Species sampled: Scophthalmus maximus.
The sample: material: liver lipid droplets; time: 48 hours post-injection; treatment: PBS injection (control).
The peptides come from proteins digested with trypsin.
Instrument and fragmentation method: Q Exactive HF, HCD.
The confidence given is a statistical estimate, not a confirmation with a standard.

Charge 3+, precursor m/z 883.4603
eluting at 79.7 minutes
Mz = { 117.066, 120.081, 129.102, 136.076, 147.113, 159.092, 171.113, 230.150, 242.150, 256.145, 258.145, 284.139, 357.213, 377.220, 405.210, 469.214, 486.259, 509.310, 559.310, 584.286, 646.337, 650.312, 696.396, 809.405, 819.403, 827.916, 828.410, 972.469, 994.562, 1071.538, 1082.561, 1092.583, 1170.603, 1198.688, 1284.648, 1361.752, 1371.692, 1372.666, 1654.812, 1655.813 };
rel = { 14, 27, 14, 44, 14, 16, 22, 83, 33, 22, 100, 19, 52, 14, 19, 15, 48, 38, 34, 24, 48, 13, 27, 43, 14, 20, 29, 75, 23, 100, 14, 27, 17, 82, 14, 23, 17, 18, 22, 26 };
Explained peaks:
117.07 → a1
129.10 → y1-H2O
136.08 → imm(Y)
147.11 → y1
159.09 → imm(W)
171.11 → LG internal
230.15 → a2
256.15 → PW-CO internal
258.15 → b2
284.14 → PW internal
357.21 → b3
405.21 → y7(2+)
486.26 → b4
509.31 → PLLGQ internal
559.31 → y5
584.29 → PWSNV internal
646.34 → y6
696.40 → b6
809.41 → y7
819.40 → y14-NH3(2+)
827.92 → y14(2+)
828.41 → y14(2+) 13C
972.47 → y8
994.56 → b9
1071.54 → y9
1170.60 → y10
1284.65 → y11
1371.69 → y12
1654.81 → y14
1655.81 → y14 13C
Proposed sequence: [Carbamidomethyl]-SLVEPLLGQPWSNVVYYSPTDVK (0.65)